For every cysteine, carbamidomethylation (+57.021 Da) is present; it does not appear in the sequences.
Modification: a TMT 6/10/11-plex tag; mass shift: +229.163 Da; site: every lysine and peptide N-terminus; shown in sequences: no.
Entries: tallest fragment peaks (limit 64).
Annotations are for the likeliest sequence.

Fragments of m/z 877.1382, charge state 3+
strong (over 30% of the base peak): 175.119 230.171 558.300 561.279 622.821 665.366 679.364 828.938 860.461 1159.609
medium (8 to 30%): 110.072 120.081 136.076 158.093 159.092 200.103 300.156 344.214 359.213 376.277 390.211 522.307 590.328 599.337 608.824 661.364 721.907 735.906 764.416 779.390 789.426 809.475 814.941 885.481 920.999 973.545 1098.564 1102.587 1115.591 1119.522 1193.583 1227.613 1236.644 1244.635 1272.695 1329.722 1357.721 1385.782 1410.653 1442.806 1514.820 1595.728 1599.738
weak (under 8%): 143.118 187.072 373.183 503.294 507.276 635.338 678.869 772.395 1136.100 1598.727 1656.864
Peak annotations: 175.12 [y1 +R], 390.21 [y3 +QS], 503.29 [y4 +L], 590.33 [y5 +S], 661.36 [y6 +A], 789.43 [y7 +Q], 860.46 [y8 +A], 973.55 [y9 +L], 1102.59 [y10 +E], 1159.61 [y11 +G], 1272.70 [y12 +I], 1385.78 [y13 +L], 1514.82 [y14 +E], 1136.10 [y21++], 359.21 [b1 +E], 1115.59 [b8], 558.30 [b8++], 1244.64 [b9 +E], 622.82 [b9++], 1357.72 [b10 +L], 679.36 [b10++], 735.91 [b11++ +I], 764.42 [b12++ +G], 1656.86 [b13 +E], 828.94 [b13++], 885.48 [b14++ +L], 921.00 [b15++ +A], 158.09 [y1-NH3], 373.18 [y3-NH3], 772.40 [y7-NH3], 599.34 [b3-NH3], 809.48 [b5-NH3], 1098.56 [b8-NH3], 1227.61 [b9-NH3], 1329.72 [a10], 187.07 [int. GE], 200.10 [int. AQ], 300.16 [int. IGE], 230.17 [whole tag]
Candidates: {"ETRPLSSDELIGELAQASLQSR": 0.99}
Mods: only the fixed ones; Formula: C108[13C]4H190N31[15N]O40; Share of listed intensity explained: 70%; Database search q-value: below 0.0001; Protein's organism: Drosophila melanogaster

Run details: The sample was sourced from Drosophila melanogaster. Recorded for this sample: extract: iPOND streptavidin pull-down of EdU-labelled nascent chromatin; multiplexed conditions: EdU pulse and thymidine chase replicates. Cleaved with trypsin. Precursor fragmentation: HCD.